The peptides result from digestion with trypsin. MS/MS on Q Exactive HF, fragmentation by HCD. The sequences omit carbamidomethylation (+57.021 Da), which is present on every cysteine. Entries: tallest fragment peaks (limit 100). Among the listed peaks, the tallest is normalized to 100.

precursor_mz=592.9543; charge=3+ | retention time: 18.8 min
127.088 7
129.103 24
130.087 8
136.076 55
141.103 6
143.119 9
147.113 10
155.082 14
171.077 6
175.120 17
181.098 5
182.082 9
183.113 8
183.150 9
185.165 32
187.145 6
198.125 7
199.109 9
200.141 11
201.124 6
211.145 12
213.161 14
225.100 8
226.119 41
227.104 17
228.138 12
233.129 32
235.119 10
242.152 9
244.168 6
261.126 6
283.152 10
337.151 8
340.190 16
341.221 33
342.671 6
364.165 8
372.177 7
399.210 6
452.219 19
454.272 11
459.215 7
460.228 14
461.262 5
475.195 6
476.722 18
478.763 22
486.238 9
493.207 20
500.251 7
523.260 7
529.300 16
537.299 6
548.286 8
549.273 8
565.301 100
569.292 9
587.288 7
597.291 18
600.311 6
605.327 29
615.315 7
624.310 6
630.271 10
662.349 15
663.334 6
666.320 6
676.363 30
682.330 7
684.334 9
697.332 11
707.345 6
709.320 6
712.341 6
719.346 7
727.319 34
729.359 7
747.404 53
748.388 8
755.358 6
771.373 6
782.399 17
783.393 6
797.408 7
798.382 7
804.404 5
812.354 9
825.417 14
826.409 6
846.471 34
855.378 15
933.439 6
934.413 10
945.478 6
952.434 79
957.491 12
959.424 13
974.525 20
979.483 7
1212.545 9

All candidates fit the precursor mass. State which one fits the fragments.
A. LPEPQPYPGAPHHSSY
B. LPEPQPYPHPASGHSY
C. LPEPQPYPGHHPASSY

Candidate A. The b and y ion matches total 16 for A, 11 for B and 12 for C.

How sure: 99%
Annotation:
565.301	b5
952.434	y9
136.076	immonium Y
226.119	internal-PGA
727.319	y6
493.207	y4
452.219	internal-PEPQ
476.722	y9 2+
597.291	internal-PGAPHH
340.190	b3
855.378	y8
662.349	b6
825.417	b7
211.145	b2
934.413	y9-H2O
630.271	y5
486.238	internal-PQPY
1212.545	y11
182.082	y1
183.150	a2
549.273	internal-PEPQP
364.165	y6 2+
979.483	b9
372.177	internal-PHH
459.215	internal-PHHS
798.382	b15 2+
475.195	y4-H2O